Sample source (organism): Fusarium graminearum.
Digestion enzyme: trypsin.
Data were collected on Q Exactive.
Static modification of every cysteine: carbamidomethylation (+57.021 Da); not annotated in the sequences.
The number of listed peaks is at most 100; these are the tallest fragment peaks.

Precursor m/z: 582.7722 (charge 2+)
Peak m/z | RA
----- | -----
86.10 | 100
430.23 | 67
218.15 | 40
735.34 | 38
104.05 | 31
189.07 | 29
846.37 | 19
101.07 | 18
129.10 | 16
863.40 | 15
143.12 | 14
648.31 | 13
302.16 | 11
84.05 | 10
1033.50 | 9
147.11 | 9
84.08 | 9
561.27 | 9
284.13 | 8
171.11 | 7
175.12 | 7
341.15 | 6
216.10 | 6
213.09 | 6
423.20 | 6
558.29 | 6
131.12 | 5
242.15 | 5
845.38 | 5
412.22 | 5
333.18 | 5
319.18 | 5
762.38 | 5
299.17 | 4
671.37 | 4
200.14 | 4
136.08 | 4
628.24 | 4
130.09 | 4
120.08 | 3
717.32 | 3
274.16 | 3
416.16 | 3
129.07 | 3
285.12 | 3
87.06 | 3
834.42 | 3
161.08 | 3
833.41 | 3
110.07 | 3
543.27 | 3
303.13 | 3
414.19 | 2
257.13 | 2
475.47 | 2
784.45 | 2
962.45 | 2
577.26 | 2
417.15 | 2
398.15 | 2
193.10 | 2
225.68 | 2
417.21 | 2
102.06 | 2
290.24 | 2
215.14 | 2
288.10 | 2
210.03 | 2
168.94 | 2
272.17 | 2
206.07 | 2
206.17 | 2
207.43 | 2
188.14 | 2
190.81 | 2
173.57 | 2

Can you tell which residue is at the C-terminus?
That is lysine (K).

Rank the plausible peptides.
MGIQSSMPDAK
Posterior probability: 0.99

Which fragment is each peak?
  84.05 imm. Q-NH3
  84.08 imm. K-NH3
  86.10 imm. L/I
  101.07 imm. Q
  104.05 imm. M
  129.10 y1-H2O
  130.09 y1-NH3
  143.12 GI-CO internal
  147.11 y1
  161.08 a2
  171.11 GI internal
  189.07 b2
  200.14 y2-H2O
  213.09 PD internal
  216.10 QS internal
  218.15 y2
  242.15 IQ internal
  274.16 a3
  284.13 PDA internal
  285.12 QSS-H2O internal
  299.17 GIQ internal
  302.16 b3
  303.13 QSS internal
  412.22 y4-H2O
  423.20 y8-H2O(2+)
  430.23 y4
  543.27 y5-H2O
  561.27 y5
  648.31 y6
  735.34 y7
  845.38 y8-H2O
  846.37 y8-NH3
  863.40 y8
  1033.50 y10
Looks chimeric with: RAMAQLLEAGKEDSAR/3 at m/z 582.64, with y1 175.12, b5 558.29, y5 577.26, b6 671.37, y7 762.38, b7 784.45, y8 833.41